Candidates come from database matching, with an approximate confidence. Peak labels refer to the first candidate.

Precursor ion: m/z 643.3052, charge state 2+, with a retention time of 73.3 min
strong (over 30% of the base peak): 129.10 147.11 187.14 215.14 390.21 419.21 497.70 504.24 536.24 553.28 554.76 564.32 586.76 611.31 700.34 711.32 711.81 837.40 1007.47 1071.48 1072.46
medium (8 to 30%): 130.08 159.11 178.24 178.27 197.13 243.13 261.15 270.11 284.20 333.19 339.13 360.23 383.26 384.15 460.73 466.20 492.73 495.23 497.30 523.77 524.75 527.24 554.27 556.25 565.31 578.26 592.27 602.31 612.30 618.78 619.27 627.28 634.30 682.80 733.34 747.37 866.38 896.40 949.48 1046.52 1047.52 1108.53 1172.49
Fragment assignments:
ion	m/z
y_1 +K	147.11
y_2 +W	333.19
y_3 +G	390.21
y_4 +Y	553.28
y_5 +F	700.34
y_6 +H	837.40
y_6²⁺	419.21
y_7²⁺ +M(ox)	492.73
y_8 +S	1071.48
y_8²⁺	536.24
y_9²⁺ +T	586.76
b_2 +LT	215.14
b_6	733.34
b_7 +Y	896.40
y_1-H2O	129.10
y_1-NH3	130.08
y_7-CH4SO²⁺	460.73
y_8-CH4SO	1007.47
y_8-CH4SO²⁺	504.24
y_8-H2O²⁺	527.24
b_2-H2O	197.13
a_2	187.14
parent-CH4SO²⁺	611.31
parent-H2O²⁺	634.30
Best hit: LTSM(ox)HFYGWK
ID confidence: toss-up, 50%
Next best: ITSM(ox)HFYGWK [toss-up, 50%]
Measured neutral mass: 1284.596 Da

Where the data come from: The sample: organism: Saccharomyces cerevisiae. Peptides were produced with trypsin as the protease. Fragmentation was carried out by HCD.